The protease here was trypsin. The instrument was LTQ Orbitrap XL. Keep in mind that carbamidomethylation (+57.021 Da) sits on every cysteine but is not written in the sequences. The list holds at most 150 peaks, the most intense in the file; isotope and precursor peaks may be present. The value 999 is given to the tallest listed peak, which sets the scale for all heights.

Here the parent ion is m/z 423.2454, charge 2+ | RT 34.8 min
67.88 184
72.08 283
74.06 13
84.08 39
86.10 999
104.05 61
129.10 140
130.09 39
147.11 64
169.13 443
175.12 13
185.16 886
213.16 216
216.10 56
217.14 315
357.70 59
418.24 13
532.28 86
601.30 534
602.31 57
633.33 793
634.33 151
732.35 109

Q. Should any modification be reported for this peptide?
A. No modification to report.

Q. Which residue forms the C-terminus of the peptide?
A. Arginine [R].

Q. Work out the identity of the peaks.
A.
175.12,y1
418.24,y4
532.28,y5
633.33,y6
213.16,b2
357.70,y7-H2O 2+
185.16,a2
216.10,internal TN
72.08,imm. V
74.06,imm. T
86.10,imm. L/I
634.33,y6 isotope

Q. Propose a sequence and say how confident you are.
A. LVTNAATR (confidence 98%)

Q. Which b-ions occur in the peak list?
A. b2.

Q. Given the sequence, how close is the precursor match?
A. The calculated m/z is 423.2456, so the error is -0.5 ppm.

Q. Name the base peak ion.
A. It is imm. L/I at m/z 86.10: the immonium ion of leucine or isoleucine.

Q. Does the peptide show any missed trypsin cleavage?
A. Missed cleavages: none.